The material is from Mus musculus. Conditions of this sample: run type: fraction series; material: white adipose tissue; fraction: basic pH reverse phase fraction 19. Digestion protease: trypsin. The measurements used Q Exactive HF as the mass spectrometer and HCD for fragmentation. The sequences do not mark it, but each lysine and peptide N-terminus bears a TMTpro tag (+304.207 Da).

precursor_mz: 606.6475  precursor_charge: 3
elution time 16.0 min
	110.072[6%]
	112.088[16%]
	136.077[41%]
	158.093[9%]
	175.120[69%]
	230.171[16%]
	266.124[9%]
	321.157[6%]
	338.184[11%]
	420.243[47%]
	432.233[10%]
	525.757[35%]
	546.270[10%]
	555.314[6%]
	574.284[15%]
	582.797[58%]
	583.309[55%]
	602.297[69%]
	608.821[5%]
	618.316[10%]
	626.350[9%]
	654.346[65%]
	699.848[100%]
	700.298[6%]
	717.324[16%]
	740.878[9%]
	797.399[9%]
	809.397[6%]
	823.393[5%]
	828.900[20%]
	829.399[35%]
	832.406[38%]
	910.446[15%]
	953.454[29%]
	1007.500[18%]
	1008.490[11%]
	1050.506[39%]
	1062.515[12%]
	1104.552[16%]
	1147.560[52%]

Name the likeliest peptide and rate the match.
* DYAPPPRDYTYR	high

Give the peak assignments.
y(1) at 175.12, y(2) at 338.18, y(4) at 602.30, y(5) at 717.32, y(9)^2+ at 582.80, y(10)^2+ at 618.32, y(11)^2+ at 699.85, b(1) at 420.24, b(2) at 583.31, b(3) at 654.35, b(8)^2+ at 608.82, b(10)^2+ at 740.88, y(1)-NH3 at 158.09, y(2)-NH3 at 321.16, y(5)-NH3 at 700.30, y(7)-NH3 at 953.45, y(8)-NH3 at 1050.51, y(8)-NH3^2+ at 525.76, y(9)-NH3 at 1147.56, y(9)-NH3^2+ at 574.28, a(2) at 555.31, a(3) at 626.35, immonium R-NH3 at 112.09, immonium Y at 136.08

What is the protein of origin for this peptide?
RNA-binding motif protein, X chromosome (Rbmx, Q9WV02), residues 233 to 244 (shared; other genes: 2).

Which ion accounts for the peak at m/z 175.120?
The m/z 175.120 peak is y(1), meaning the last residue (R), charge 1+.